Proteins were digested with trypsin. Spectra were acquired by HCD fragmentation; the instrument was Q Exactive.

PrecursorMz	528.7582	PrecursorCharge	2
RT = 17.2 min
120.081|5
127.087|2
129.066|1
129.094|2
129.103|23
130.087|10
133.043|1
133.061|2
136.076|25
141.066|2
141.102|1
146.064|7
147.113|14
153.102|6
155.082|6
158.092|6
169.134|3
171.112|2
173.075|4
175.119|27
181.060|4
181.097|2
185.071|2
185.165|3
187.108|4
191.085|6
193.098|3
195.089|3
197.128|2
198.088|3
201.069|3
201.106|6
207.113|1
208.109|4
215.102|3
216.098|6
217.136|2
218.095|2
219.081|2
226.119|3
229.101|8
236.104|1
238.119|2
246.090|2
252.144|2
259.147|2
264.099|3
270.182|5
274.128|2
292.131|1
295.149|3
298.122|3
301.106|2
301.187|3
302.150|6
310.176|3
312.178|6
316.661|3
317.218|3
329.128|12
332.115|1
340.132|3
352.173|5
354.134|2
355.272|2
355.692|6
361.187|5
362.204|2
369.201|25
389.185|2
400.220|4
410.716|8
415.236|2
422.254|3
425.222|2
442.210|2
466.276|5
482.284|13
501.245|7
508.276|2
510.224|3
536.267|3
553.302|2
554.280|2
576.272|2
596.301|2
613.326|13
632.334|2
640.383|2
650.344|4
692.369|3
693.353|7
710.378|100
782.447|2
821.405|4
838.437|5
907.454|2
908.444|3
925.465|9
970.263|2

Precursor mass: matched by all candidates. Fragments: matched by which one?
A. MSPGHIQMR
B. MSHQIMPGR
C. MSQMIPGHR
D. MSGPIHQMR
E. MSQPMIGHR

E = MSQPMIGHR. In terms of matched b and y ions, the counts are 4 for A, 4 for B, 8 for C, 4 for D and 10 for E.

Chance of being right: 0.99
Fragment assignments: y6 710.378; y1 175.119; y3 369.201; y4 482.284; y5 613.326; b3-H2O 329.128; y8 925.465; internal PM 229.101; y6-NH3 693.353; y6^2 355.692; a2 191.085; internal PM-CO 201.106; y1-NH3 158.092; internal SQ 216.098; y2 312.178; y3-NH3 352.173; y7 838.437; y7-NH3 821.405; b2-H2O 201.069; internal PMIGH 536.267; internal GH 195.089; internal QP 226.119; y2-NH3 295.149; y8-NH3 908.444; internal SQ-H2O 198.088; b2 219.081; y5-NH3 596.301; y8-H2O 907.454; internal IG 171.112